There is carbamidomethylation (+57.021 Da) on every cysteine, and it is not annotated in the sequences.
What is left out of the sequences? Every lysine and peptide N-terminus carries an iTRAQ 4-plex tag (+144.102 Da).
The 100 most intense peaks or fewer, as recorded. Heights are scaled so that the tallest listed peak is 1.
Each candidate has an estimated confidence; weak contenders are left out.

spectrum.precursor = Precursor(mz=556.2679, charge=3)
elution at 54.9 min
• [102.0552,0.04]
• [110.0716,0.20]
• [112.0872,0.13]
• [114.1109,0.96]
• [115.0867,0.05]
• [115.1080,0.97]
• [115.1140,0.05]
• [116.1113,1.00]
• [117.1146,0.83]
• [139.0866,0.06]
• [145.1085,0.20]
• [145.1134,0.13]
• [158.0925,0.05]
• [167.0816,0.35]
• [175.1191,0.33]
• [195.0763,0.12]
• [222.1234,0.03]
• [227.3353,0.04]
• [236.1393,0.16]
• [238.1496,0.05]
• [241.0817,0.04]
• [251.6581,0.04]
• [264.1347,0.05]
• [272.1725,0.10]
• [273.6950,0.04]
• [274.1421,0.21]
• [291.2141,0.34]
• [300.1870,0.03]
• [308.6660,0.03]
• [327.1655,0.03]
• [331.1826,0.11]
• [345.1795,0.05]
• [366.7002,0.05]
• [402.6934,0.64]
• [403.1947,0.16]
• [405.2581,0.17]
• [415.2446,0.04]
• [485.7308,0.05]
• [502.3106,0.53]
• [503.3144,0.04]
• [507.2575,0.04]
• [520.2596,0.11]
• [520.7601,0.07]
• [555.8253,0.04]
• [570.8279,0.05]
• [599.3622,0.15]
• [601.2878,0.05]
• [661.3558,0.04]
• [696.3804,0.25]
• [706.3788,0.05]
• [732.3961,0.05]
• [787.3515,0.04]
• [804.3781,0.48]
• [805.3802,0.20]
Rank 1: MRDAADPS[+79.9663]PPNK [99%]
PTMs: phosphorylation on S8; Chemical formula: C61[13C]6H112N19[15N]2O24PS; Theoretical neutral mass: 1665.7789 Da; Precursor mass error: +1.8 ppm; Share of listed intensity explained: 72%; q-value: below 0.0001; Source protein: WW domain-containing adapter protein with coiled-coil (Wac, Q924H7); Protein's organism: Mus musculus; Measured neutral mass: 1665.782 Da; Order not fixed by the main ion series: M1-D3, P7-S8
Labelled peaks:
ion	m/z
R-NH3 immonium	112.09
reporter ion	114.11
reporter ion	115.11
reporter ion	115.11
reporter ion	116.11
reporter ion	117.11
whole tag	145.11
y3 2+	251.66
b3 2+	274.14
y1	291.21
y4 2+	300.19
b5 2+	345.18
b6 2+	402.69
b6 2+ 13C	403.19
y2	405.26
b8-H3PO4 2+	485.73
y3	502.31
y3 13C	503.31
y4	599.36
b4-NH3	601.29
b6-NH3	787.35
b6	804.38
b6 13C	805.38

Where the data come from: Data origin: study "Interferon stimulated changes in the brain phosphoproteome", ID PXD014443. Species of origin: Mus musculus. The enzyme used for digestion was trypsin. Measurements were performed with Q Exactive as the instrument.